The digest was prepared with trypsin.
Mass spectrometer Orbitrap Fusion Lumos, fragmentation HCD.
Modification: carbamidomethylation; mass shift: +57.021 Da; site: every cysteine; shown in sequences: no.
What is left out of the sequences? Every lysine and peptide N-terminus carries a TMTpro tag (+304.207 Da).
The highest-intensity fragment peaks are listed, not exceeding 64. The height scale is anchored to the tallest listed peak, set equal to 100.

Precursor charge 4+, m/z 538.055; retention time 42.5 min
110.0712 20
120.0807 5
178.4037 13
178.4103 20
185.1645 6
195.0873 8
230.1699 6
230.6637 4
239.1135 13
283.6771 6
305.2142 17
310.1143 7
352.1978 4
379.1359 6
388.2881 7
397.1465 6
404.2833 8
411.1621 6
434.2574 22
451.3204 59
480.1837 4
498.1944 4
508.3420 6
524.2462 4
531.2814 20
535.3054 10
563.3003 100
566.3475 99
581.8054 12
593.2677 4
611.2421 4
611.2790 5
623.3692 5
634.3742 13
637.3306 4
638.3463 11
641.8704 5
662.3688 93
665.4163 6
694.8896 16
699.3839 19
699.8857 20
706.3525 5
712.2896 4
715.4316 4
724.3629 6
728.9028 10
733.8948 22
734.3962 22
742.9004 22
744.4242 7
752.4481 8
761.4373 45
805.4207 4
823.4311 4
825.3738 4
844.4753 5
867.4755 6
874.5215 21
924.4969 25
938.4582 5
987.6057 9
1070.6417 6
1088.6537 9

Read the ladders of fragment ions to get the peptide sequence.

Given a precursor m/z of 538.055 and a charge of 4+, the neutral mass equals 2148.191 Da.

y series, reading in from the C-terminus, initial value water plus a proton (19.018):
y1 451.3204: +432.3026 = K(+304.21)
y2 566.3475: +115.0271 = D
y3 665.4163: +99.0688 = V
y4 752.4481: +87.0318 = S
y5 867.4755: +115.0274 = D
y6 924.4969: +57.0214 = G
Spacing between the final y ion and MH+: 1224.70 = a stretch of undetermined residues

From a start of one proton (1.007), the b ions read from the N-terminal end:
b1 434.2574: +433.2501 = E with the terminal +304.21
b2 563.3003: +129.0429 = E
b3 662.3688: +99.0685 = V
b4 761.4373: +99.0685 = V
b5 874.5215: +113.0842 = L/I
b6 987.6057: +113.0842 = L/I
b7 1088.6537: +101.0480 = T

The complement of y 924.4969 lies 137.05 from b 1088.6537: H

Peptide matched to the spectrum: EEVVLLTHGDSVDK, computed mass 2148.192 Da. Note that the steps do not separate L from I.

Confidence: 99%
Ion assignments: 110.0712 is imm H, 195.0873 is internal HG, 239.1135 is internal TH, 283.6771 is y2^2, 305.2142 is tag ion, 310.1143 is internal HGD, 352.1978 is internal LTH, 397.1465 is internal HGDS, 411.1621 is internal THGD, 434.2574 is b1, 451.3204 is y1, 531.2814 is y7^2, 535.3054 is a2, 563.3003 is b2, 566.3475 is y2, 581.8054 is y8^2, 634.3742 is a3, 638.3463 is y9^2, 641.8704 is b9^2, 662.3688 is b3, 665.4163 is y3, 694.8896 is y10^2, 699.3839 is b10^2, 699.8857 is b10^2 iso1, 733.8948 is b11-H2O^2, 734.3962 is b11-H2O^2 iso1, 742.9004 is b11^2, 744.4242 is y11^2, 752.4481 is y4, 761.4373 is b4, 867.4755 is y5, 874.5215 is b5, 924.4969 is y6, 987.6057 is b6, 1070.6417 is b7-H2O, 1088.6537 is b7